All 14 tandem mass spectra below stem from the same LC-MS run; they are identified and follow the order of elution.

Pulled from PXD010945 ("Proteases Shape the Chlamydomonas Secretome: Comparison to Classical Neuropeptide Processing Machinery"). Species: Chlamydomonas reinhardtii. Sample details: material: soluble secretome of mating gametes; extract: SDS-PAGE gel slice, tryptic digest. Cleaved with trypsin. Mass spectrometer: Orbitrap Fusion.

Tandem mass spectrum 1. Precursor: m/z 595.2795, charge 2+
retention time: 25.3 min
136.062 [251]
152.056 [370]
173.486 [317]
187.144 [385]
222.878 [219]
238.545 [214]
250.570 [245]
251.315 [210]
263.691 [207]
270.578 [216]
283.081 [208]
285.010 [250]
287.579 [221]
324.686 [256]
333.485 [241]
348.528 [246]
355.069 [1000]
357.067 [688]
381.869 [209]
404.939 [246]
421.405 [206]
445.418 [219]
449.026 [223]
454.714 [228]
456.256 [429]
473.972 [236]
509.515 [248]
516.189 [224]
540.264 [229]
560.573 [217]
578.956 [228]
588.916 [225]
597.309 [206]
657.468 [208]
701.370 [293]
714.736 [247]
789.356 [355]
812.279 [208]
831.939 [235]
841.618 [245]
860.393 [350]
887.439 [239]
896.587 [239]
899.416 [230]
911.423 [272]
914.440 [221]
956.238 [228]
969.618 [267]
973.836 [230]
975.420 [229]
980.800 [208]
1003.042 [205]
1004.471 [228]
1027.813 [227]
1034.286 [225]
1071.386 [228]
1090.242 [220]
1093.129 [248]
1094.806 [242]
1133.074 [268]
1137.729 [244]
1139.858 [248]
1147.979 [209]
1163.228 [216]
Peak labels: 456.256: y(4); 187.144: a(2); 789.356: y(7); 860.393: y(8); 911.423: y(9)-CH4SO; 975.420: y(9)
Suggested sequence: ITDAGEM(+15.99)PSPR
Confidence: fairly confident
Mods: oxidation on M7
Error: -0.0 ppm
Intensity explained: 12%
Species: Chlamydomonas reinhardtii
Precursor neutral mass: 1188.544 Da

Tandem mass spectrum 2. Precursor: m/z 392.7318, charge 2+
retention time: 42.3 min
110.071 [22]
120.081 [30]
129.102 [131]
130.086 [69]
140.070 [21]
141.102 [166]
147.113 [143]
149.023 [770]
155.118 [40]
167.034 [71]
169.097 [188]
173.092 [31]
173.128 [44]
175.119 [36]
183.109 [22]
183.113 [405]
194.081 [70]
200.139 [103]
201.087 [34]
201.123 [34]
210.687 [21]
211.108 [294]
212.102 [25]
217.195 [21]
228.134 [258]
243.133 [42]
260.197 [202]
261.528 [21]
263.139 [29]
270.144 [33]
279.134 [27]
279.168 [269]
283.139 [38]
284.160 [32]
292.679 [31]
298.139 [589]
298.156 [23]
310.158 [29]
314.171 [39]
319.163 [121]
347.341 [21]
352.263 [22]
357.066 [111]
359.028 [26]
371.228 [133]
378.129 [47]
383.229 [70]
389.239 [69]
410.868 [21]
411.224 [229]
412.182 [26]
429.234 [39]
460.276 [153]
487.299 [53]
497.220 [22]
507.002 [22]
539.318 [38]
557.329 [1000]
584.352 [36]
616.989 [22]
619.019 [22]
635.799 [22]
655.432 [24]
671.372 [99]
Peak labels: 557.329: y(5); 298.139: int PAE; 211.108: b(2)-NH3; 279.168: y(5)²⁺; 228.134: b(2); 411.224: int PAEL; 260.197: y(2); 169.097: int PA; 141.102: int PA-CO; 460.276: y(4); 147.113: y(1); 371.228: y(3)-H2O; 129.102: y(1)-H2O; 200.139: a(2); 671.372: y(6); 389.239: y(3); 130.086: y(1)-NH3; 243.133: int EL; 314.171: int AEL; 539.318: y(5)-H2O; 283.139: int NPA; 201.087: int AE; 173.092: int AE-CO; 412.182: int NPAE; 212.102: int NP
Suggested sequence: LNPAELK
Confidence: confident
Mods: none
Error: -0.0 ppm
Intensity explained: 63%
Species: Chlamydomonas reinhardtii
Precursor neutral mass: 783.449 Da

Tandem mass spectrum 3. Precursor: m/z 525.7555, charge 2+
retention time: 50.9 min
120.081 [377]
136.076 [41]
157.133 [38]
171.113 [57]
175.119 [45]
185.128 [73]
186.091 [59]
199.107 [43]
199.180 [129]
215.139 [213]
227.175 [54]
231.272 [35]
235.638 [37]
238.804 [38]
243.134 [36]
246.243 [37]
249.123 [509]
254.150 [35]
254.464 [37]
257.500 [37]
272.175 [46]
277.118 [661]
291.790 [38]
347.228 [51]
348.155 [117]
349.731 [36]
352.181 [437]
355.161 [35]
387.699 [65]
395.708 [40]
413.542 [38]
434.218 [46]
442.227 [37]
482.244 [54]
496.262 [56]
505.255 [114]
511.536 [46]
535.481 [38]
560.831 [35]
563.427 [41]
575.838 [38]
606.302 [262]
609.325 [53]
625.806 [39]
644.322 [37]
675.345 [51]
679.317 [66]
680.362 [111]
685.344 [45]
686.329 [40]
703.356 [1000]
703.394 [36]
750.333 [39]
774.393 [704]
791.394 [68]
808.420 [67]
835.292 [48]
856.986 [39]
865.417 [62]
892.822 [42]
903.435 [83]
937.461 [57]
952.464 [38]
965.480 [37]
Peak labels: 703.356: y(6); 774.393: y(7); 277.118: b(2); 249.123: a(2); 352.181: y(6)²⁺; 120.081: immonium F; 606.302: y(5); 348.155: b(3); 505.255: y(4); 903.435: y(8); 387.699: y(7)²⁺; 171.113: int PT-CO; 434.218: y(3); 175.119: y(1); 685.344: y(6)-H2O; 199.107: int PT; 686.329: y(6)-NH3
Suggested sequence: FEAPTAQMR
Confidence: confident
Mods: none
Error: +0.0 ppm
Intensity explained: 66%
Precursor neutral mass: 1049.496 Da
Probably mixed in: LEQAFDTVK, 2+, precursor 525.78. Ions: 243.134: b(2); 347.228: y(3); 442.227: b(4); 609.325: y(5); 680.362: y(6); 808.420: y(7); 937.461: y(8)

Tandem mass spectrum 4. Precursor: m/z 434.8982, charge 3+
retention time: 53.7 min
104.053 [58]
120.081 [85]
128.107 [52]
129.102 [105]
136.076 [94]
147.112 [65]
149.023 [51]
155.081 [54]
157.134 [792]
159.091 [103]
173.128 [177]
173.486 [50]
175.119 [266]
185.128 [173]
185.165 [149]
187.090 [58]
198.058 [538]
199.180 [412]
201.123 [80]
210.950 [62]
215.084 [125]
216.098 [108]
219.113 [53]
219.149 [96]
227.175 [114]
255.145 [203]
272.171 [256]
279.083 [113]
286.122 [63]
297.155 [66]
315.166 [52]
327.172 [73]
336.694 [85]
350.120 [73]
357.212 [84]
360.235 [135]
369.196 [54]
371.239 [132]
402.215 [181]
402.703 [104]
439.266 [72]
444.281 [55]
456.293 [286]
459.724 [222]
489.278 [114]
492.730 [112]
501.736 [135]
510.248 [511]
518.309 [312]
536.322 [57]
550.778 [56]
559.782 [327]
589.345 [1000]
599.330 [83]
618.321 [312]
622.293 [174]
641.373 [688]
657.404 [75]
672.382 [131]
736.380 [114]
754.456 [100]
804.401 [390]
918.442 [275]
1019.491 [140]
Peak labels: 157.134: a(2); 510.248: y(8)²⁺; 804.401: y(6); 559.782: y(9)²⁺; 618.321: y(5); 918.442: y(7); 175.119: y(1); 459.724: y(7)²⁺; 185.128: b(2); 1019.491: y(8); 360.235: y(3); 501.736: y(8)-NH3²⁺; 489.278: y(4); 402.703: y(6)²⁺; 159.091: immonium W; 297.155: int VTN-H2O; 550.778: y(9)-H2O²⁺; 315.166: int VTN
Suggested sequence: ALVTNWEEGKR
Confidence: confident
Mods: none
Error: -0.0 ppm
Intensity explained: 37%
Species: Chlamydomonas reinhardtii
Precursor neutral mass: 1301.673 Da
Probably mixed in: MM(+15.99)AFVPR, 2+, precursor 434.21. Ions: 272.171: y(2); 279.083: b(2); 350.120: b(3); 371.239: y(3); 518.309: y(4); 589.345: y(5); 736.380: y(6)

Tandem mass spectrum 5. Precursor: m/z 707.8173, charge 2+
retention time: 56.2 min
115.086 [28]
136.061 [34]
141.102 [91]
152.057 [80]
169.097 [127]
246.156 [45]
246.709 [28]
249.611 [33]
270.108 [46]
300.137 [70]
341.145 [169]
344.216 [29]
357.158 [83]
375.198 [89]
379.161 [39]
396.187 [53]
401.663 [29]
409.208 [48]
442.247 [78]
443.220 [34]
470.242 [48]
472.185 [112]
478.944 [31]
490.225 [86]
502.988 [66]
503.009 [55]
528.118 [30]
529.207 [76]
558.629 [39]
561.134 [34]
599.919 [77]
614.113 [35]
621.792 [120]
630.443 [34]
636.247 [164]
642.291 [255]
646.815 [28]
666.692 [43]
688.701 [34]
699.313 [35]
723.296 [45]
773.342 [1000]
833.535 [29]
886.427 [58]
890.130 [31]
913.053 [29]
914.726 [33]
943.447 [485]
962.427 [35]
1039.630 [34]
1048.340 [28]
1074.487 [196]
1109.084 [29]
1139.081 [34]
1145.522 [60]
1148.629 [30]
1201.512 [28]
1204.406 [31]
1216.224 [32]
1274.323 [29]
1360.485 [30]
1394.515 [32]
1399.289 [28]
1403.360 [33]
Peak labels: 773.342: y(7); 943.447: y(9); 642.291: b(7); 1074.487: y(10); 341.145: b(4); 169.097: int PA; 621.792: y(12)²⁺; 472.185: b(5); 141.102: int PA-CO; 375.198: y(3); 490.225: y(4); 357.158: int PAMG; 529.207: b(6); 300.137: int PAM; 1145.522: y(11); 886.427: y(8); 470.242: int PAMGL; 270.108: b(3); 246.156: y(2)
Suggested sequence: GDPAMGLPADDEAR
Confidence: confident
Mods: none
Error: +0.4 ppm
Intensity explained: 64%
Species: Chlamydomonas reinhardtii
Precursor neutral mass: 1413.620 Da

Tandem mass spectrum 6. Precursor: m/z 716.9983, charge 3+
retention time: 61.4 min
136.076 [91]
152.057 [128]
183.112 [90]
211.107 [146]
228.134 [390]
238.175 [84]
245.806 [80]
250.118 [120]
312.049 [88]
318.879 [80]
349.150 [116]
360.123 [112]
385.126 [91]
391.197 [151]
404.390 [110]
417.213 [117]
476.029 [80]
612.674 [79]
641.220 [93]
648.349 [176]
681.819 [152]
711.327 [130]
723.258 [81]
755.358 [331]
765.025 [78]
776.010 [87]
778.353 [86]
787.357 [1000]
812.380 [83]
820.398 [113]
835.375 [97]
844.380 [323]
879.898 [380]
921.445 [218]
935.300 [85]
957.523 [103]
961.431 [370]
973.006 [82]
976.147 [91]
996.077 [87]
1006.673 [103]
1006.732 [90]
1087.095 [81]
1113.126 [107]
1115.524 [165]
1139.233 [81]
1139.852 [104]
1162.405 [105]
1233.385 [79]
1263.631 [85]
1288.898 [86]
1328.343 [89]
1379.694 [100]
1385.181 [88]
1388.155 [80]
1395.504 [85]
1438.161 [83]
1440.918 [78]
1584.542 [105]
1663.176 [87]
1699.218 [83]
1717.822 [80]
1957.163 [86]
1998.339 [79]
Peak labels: 787.357: y(15)²⁺; 228.134: b(2); 879.898: y(17)²⁺; 961.431: y(18)²⁺; 755.358: y(15)-CH4SO²⁺; 844.380: y(16)²⁺; 921.445: y(9); 648.349: y(6); 1115.524: y(11); 391.197: b(3); 211.107: b(2)-NH3; 711.327: parent-NH3³⁺; 349.150: int NYA; 820.398: y(8); 360.123: int PDM(+15.99); 835.375: y(16)-H2O²⁺; 136.076: immonium Y; 778.353: y(15)-H2O²⁺; 812.380: y(16)-CH4SO²⁺
Suggested sequence: INYANPDM(+15.99)VGHTGDMAATVR
Confidence: fairly confident
Mods: oxidation on M8
Error: +0.1 ppm
Intensity explained: 52%
Precursor neutral mass: 2147.973 Da

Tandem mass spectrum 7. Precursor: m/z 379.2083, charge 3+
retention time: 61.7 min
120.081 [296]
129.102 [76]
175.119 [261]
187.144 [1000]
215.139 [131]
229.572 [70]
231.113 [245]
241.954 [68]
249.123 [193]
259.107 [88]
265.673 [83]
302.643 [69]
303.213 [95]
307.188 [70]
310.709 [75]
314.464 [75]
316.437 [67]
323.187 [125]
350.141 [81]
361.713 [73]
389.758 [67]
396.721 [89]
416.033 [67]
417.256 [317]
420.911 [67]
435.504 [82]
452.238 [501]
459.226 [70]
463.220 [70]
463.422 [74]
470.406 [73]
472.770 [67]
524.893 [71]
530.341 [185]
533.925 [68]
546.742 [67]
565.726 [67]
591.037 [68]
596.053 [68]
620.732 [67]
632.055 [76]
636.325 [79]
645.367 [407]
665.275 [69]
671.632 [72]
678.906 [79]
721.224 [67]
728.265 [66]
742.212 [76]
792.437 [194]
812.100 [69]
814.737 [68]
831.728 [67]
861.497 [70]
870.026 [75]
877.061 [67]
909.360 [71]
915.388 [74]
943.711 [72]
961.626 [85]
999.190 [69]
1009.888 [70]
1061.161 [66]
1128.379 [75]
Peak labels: 187.144: a(2); 452.238: y(7)-H2O²⁺; 645.367: y(5); 417.256: y(3); 120.081: immonium F; 175.119: y(1); 792.437: y(6); 530.341: y(4); 215.139: b(2); 323.187: y(5)²⁺; 303.213: y(2); 396.721: y(6)²⁺; 265.673: y(4)²⁺
Suggested sequence: TLEFDINKR
Confidence: confident
Mods: none
Error: -0.2 ppm
Intensity explained: 48%
Species: Chlamydomonas reinhardtii
Precursor neutral mass: 1134.603 Da

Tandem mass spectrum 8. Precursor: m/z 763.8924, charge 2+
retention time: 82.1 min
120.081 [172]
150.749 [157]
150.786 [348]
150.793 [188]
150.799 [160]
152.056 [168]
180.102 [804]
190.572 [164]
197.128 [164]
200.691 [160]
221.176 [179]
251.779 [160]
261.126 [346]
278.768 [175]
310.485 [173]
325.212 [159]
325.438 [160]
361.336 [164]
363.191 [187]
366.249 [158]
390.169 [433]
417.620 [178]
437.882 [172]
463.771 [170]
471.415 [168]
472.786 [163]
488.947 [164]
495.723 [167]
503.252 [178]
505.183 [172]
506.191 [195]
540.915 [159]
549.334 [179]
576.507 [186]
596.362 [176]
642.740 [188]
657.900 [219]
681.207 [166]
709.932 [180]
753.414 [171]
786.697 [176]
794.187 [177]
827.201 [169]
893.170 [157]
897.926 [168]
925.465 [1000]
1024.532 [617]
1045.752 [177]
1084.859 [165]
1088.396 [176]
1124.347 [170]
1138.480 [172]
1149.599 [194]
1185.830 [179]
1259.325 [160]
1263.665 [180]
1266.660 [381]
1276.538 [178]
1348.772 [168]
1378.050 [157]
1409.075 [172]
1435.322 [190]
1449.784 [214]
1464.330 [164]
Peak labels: 925.465: y(9); 1024.532: y(10); 390.169: b(3); 1266.660: y(12); 261.126: b(2); 503.252: b(4); 753.414: y(7); 197.128: b(2)-CH4SO
Suggested sequence: LM(+15.99)ELVGDSLTAAYK
Confidence: fairly confident
Mods: oxidation on M2
Error: +0.3 ppm
Intensity explained: 24%
Precursor neutral mass: 1525.770 Da

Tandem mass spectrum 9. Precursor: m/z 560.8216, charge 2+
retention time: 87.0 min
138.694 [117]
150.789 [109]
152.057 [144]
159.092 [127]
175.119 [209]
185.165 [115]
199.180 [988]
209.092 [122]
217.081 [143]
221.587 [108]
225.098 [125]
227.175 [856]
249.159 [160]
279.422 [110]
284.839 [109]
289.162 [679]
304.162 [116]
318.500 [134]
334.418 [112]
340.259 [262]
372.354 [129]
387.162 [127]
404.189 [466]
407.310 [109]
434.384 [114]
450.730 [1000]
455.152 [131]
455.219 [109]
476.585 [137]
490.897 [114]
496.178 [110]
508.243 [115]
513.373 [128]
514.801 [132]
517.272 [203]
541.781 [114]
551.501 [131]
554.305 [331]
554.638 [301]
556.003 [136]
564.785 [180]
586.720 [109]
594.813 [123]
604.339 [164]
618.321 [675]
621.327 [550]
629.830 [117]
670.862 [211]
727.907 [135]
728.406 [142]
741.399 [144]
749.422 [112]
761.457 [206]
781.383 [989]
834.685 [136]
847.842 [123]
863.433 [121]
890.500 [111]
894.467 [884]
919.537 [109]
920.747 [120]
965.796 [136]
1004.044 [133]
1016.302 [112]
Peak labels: 781.383: y(7); 199.180: a(2); 894.467: y(8); 227.175: b(2); 340.259: b(3); 175.119: y(1); 304.162: y(2)
Suggested sequence: LLLASFATER
Confidence: fairly confident
Mods: none
Error: -0.1 ppm
Intensity explained: 29%
Species: Chlamydomonas reinhardtii
Precursor neutral mass: 1119.629 Da

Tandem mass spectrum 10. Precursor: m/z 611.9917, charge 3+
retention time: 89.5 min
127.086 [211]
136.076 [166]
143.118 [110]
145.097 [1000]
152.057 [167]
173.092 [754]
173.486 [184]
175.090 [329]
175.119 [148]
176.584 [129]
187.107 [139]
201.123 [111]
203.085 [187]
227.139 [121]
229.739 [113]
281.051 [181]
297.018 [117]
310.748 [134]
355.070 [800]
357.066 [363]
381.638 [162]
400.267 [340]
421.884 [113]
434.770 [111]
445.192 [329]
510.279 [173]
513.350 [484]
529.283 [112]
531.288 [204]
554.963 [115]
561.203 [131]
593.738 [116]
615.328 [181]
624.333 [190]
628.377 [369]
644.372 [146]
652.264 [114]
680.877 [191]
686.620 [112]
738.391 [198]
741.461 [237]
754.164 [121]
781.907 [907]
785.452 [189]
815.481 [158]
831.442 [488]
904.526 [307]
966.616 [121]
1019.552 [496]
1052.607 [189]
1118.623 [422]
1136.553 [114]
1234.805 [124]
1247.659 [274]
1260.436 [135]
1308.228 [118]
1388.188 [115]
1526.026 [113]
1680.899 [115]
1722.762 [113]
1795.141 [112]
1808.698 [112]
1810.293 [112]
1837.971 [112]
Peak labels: 145.097: a(2); 781.907: y(13)²⁺; 173.092: b(2); 1019.552: y(8); 831.442: y(14)²⁺; 513.350: y(4); 1118.623: y(9); 628.377: y(5); 400.267: y(3); 445.192: int SDIE; 904.526: y(7); 1247.659: y(10); 741.461: y(6); 738.391: y(12)²⁺; 680.877: y(11)²⁺; 624.333: y(10)²⁺; 615.328: y(10)-H2O²⁺; 510.279: y(8)²⁺; 136.076: immonium Y; 175.119: y(1); 187.107: int VS
Suggested sequence: TAVSDIEVDYIDIPKR
Confidence: confident
Mods: none
Error: +0.7 ppm
Intensity explained: 53%
Species: Chlamydomonas reinhardtii
Precursor neutral mass: 1832.953 Da

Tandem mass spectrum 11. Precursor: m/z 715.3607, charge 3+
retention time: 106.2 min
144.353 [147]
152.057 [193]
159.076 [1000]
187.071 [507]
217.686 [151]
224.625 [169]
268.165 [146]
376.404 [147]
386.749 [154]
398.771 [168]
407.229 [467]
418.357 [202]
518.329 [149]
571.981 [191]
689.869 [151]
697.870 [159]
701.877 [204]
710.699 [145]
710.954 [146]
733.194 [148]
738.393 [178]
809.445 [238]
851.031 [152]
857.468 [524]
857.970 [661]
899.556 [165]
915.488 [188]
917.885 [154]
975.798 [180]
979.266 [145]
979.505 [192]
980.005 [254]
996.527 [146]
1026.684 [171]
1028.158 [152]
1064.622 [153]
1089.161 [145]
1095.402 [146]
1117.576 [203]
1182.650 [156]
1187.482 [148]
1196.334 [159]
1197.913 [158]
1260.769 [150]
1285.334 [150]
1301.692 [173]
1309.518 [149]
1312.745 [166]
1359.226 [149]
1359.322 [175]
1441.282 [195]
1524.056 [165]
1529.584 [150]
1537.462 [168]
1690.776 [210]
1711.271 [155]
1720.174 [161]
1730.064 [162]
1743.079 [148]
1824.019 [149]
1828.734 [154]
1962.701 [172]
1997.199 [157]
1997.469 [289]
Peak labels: 159.076: a(2); 857.970: y(15)²⁺ 13C; 857.468: y(15)²⁺; 187.071: b(2); 407.229: y(3); 980.005: y(17)²⁺ 13C; 701.877: y(12)²⁺; 1117.576: y(9); 979.505: y(17)²⁺; 1301.692: y(11); 268.165: int GLP
Suggested sequence: DAEDPTLTALFQQHGLPYK
Confidence: fairly confident
Mods: none
Error: +0.8 ppm
Intensity explained: 33%
Species: Chlamydomonas reinhardtii
Precursor neutral mass: 2143.060 Da

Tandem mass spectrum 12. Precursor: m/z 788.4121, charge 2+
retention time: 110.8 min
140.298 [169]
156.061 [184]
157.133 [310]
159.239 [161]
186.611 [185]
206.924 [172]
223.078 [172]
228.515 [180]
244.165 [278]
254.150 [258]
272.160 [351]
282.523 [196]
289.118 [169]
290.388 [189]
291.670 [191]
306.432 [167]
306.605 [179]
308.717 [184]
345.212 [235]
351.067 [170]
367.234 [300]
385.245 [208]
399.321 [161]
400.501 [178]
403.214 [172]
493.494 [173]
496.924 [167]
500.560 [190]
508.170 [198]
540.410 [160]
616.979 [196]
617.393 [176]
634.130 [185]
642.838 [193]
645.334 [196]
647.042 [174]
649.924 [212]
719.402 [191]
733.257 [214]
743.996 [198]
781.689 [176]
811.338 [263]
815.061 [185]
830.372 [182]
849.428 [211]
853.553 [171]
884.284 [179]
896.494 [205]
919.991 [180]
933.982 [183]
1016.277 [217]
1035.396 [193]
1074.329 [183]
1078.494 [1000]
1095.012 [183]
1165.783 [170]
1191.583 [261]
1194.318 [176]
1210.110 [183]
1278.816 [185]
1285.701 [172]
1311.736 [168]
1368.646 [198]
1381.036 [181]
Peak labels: 1078.494: y(9); 272.160: b(3); 157.133: a(2); 367.234: b(4)-H2O; 244.165: y(2); 1191.583: y(10); 254.150: b(3)-H2O; 345.212: y(3); 385.245: b(4); 645.334: y(5)
Suggested sequence: ALSLIGDFNNWTPK
Confidence: fairly confident
Mods: none
Error: +0.2 ppm
Intensity explained: 25%
Species: Chlamydomonas reinhardtii
Precursor neutral mass: 1574.810 Da

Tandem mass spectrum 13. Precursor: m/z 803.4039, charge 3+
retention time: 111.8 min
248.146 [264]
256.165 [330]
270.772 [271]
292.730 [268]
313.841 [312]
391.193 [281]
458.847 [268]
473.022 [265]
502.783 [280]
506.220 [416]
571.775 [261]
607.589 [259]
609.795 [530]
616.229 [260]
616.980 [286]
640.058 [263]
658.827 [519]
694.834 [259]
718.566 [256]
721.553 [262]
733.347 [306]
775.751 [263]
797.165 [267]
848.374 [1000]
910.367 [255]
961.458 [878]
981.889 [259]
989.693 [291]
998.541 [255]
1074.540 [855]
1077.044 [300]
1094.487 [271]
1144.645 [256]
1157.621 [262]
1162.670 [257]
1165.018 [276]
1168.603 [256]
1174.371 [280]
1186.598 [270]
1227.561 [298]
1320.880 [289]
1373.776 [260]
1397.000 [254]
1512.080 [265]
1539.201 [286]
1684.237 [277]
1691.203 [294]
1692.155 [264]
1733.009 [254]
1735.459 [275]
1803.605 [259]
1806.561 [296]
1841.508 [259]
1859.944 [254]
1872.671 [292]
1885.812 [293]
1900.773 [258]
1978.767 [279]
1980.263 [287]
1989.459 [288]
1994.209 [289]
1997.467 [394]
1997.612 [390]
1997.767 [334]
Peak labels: 848.374: y(7); 961.458: y(8); 1074.540: y(9); 506.220: y(4); 256.165: b(3); 733.347: y(6); 391.193: y(3)
Suggested sequence: AIAQGSSEYNITVLIDQVDSER
Confidence: fairly confident
Mods: none
Error: +1.3 ppm
Intensity explained: 20%
Species: Chlamydomonas reinhardtii
Precursor neutral mass: 2407.190 Da

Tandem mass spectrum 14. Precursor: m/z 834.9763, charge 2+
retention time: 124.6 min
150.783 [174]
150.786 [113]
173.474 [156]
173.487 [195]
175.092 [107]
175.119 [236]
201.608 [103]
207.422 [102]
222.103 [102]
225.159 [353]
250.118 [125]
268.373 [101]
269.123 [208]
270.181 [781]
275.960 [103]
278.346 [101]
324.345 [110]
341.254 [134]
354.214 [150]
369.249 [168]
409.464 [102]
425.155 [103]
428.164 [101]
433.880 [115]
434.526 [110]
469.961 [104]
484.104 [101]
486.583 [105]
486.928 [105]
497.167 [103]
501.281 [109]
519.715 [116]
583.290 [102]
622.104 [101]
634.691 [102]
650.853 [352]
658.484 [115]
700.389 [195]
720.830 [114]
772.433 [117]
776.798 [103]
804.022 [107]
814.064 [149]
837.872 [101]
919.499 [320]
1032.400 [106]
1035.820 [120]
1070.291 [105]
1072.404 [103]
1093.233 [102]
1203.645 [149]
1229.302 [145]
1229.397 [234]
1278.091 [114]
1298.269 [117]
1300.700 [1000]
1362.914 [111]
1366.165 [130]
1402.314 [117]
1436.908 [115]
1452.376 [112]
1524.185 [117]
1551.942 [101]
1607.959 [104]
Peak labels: 1300.700: y(12); 270.181: b(3); 650.853: y(12)²⁺; 919.499: y(8); 175.119: y(1); 269.123: int PGN; 700.389: y(13)²⁺; 369.249: b(4); 1203.645: y(11); 341.254: a(4); 772.433: y(7)
Suggested sequence: IGVVPGNIFAALLNDR
Confidence: fairly confident
Mods: none
Error: +1.3 ppm
Intensity explained: 36%
Species: Chlamydomonas reinhardtii
Precursor neutral mass: 1667.938 Da